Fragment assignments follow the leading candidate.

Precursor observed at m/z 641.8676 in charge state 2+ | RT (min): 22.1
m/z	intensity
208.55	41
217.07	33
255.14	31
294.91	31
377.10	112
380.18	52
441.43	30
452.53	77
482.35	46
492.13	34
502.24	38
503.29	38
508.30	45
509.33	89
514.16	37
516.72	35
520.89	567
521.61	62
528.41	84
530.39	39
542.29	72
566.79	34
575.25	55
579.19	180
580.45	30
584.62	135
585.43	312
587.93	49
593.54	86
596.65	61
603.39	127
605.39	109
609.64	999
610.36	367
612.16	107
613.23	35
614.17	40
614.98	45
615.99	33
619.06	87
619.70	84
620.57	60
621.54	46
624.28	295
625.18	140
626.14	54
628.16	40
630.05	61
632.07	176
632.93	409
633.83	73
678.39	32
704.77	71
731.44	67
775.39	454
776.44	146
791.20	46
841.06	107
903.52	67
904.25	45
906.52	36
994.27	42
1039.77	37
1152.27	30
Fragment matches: 377.10 y3 | 380.18 b3 | 492.13 y4 | 508.30 b4 | 520.89 y9^2+ | 579.19 b5 | 585.43 y10^2+ | 605.39 y5 | 632.93 precursor-H2O^2+ | 678.39 b6 | 775.39 y7 | 776.44 y7 isotope | 903.52 y8 | 906.52 b8
Proposed peptide: IEHKAVLDTTR [0.99]
PTMs: none
Monoisotopic mass: 1281.7041 Da
Precursor error: +12.9 ppm
Bond coverage: 8 of 10
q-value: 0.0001

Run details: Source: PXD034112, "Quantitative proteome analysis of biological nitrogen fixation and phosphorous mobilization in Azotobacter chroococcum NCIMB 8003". Digestion was done with trypsin. Which instrument and fragmentation? Orbitrap Fusion and CID. Fragment m/z values are accurate only to about 0.5.